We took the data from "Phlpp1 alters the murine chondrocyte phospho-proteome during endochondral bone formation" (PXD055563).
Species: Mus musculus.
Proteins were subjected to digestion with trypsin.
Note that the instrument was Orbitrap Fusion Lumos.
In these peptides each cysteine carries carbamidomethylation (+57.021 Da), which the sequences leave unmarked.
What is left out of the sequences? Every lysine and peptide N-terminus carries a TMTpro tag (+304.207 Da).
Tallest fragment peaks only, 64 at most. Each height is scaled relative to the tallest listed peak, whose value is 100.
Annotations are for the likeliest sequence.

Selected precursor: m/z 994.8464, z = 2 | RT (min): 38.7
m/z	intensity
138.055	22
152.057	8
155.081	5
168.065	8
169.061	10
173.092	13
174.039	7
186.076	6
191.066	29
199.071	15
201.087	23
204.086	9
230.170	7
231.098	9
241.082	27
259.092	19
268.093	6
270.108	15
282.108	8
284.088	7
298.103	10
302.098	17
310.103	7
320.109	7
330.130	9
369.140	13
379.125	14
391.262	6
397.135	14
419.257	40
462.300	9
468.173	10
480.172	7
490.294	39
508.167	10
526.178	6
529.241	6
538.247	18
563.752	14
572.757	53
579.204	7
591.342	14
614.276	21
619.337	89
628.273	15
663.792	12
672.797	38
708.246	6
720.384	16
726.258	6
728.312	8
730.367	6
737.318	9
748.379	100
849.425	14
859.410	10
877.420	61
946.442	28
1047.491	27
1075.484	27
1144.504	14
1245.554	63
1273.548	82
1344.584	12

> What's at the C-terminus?
That is aspartate (D).

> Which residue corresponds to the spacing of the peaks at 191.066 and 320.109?
The gap is 129.043, which matches glutamate (E), residue mass 129.043.

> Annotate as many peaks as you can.
748.379 -> b4, 619.337 -> b3, 877.420 -> b5, 419.257 -> b1, 490.294 -> b2, 191.066 -> y2, 946.442 -> b6-H3PO4, 1075.484 -> b7-H3PO4, 302.098 -> y3-H2O, 720.384 -> a4, 849.425 -> a5, 591.342 -> a3, 859.410 -> b5-H2O, 330.130 -> internal-AEE, 462.300 -> a2, 320.109 -> y3, 730.367 -> b4-H2O, 391.262 -> a1

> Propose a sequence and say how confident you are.
NAEEES[+79.9663]ES[+79.9663]EAEEGD (secure, 99%)

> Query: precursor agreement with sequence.
Theoretical m/z 994.8463; mass error +0.1 ppm.

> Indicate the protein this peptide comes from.
eIF5-mimic protein 2 (Bzw1, Q9CQC6), residues 406 to 419.